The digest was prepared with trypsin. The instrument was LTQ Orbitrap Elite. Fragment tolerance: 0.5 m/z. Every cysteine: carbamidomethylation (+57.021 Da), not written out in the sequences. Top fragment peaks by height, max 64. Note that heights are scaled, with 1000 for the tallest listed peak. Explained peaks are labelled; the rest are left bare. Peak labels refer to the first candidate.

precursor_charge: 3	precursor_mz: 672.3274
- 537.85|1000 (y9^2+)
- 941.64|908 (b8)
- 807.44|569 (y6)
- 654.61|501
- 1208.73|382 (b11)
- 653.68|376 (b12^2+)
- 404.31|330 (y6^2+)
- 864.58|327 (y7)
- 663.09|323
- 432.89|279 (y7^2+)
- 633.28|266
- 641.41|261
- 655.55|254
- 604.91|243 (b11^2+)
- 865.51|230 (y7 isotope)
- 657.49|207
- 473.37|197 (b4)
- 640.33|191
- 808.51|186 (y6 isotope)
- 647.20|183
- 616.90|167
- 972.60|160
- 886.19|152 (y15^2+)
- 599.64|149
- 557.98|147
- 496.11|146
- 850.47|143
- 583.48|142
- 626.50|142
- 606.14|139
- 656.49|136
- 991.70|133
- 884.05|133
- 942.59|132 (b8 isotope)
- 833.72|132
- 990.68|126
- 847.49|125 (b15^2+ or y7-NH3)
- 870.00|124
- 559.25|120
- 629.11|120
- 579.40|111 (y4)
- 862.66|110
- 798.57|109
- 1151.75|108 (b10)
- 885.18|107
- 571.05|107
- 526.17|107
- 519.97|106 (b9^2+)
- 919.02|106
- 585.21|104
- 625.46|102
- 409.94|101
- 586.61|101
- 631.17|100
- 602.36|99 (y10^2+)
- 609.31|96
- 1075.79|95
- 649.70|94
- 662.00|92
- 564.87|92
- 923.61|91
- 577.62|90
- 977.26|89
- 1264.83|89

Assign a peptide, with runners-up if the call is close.
FPEVPELEPLGPMCPFR [secure]

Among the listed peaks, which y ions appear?
y4, y6, y7, y9, y10 and y15.